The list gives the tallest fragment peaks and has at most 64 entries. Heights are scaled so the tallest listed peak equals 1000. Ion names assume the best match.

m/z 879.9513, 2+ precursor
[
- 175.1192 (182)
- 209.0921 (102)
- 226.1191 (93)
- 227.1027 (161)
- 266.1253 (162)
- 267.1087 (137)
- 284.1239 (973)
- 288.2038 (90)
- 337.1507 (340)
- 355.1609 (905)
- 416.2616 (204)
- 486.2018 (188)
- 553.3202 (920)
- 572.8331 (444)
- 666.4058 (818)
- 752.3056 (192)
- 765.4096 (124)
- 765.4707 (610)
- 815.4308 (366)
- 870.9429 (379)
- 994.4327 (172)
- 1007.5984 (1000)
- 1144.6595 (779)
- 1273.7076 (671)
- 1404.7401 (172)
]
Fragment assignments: 175.1192 is y1, 209.0921 is b2-H2O, 226.1191 is internal PGA, 227.1027 is b2, 266.1253 is internal HQ, 267.1087 is internal EH, 284.1239 is b3, 288.2038 is y2, 337.1507 is b4-H2O, 355.1609 is b4, 416.2616 is y3, 486.2018 is b5, 553.3202 is y4, 572.8331 is y9^2+, 666.4058 is y5, 752.3056 is b7, 765.4707 is y6, 815.4308 is y14^2+, 870.9429 is parent-H2O^2+, 994.4327 is b9, 1007.5984 is y8, 1144.6595 is y9, 1273.7076 is y10, 1404.7401 is y11
Candidates:
- (+27.99)-TPGAMEHELVLHQLR | strong, 85%
Modifications: formylation on the N-terminus
Elemental formula: C76H123N23O23S
Monoisotopic mass: 1757.8883 Da
Mass error: -0.1 ppm
Share of listed intensity explained: 99%
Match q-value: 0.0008
Neutral mass: 1757.888 Da
Stretches of unproven order: E8-L9

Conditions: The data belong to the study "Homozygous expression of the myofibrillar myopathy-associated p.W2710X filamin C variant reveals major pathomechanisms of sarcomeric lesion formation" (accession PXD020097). Origin (species): Mus musculus. enzyme=trypsin. The instrument used was Q Exactive.